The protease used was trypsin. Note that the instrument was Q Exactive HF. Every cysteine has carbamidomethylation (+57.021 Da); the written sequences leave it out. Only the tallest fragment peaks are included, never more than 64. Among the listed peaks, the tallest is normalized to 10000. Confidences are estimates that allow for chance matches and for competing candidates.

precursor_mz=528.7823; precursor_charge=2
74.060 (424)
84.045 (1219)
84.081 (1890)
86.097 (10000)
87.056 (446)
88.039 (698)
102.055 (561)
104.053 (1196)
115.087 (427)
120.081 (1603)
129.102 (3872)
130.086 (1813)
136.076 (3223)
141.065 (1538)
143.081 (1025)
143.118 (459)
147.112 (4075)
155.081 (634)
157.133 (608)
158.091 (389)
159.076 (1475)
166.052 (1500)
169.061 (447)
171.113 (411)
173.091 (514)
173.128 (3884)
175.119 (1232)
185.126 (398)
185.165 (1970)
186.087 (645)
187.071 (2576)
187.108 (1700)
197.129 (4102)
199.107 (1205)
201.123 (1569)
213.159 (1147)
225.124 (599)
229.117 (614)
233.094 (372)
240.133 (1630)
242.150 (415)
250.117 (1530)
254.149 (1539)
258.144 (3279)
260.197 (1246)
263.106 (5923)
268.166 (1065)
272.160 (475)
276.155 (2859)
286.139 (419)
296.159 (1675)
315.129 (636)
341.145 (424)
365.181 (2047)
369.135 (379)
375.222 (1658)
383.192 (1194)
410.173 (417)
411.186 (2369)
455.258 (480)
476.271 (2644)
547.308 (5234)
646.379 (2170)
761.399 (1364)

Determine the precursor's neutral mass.
1055.550 Da [(m/z − 1.00728) × 2].

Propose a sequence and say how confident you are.
(-17.03)-QLADVATVEK
Posterior probability: 0.99

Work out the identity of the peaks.
74.06: imm. T; 84.05: a1; 84.08: imm. K-17; 86.10: imm. L/I; 88.04: imm. D; 102.06: imm. E; 129.10: y1-18; 130.09: y1-17; 143.12: internal VA-28; 147.11: y1; 155.08: internal AT-18; 157.13: internal LA-28; 159.08: internal AD-28; 171.11: internal VA; 173.09: internal AT; 173.13: internal TV-28; 185.13: internal LA; 187.07: internal AD; 197.13: a2; 201.12: internal TV; 225.12: b2; 229.12: internal VE; 254.15: internal VAT-18; 258.14: y2-18; 268.17: a3; 272.16: internal VAT; 276.16: y2; 286.14: internal ADV; 296.16: b3; 375.22: y3; 383.19: a4; 411.19: b4; 476.27: y4; 547.31: y5; 646.38: y6; 761.40: y7

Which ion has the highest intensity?
The signal at m/z 86.097 corresponds to imm. L/I, namely the immonium ion of leucine or isoleucine.

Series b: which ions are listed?
b2, b3 and b4.

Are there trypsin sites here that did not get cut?
None were missed.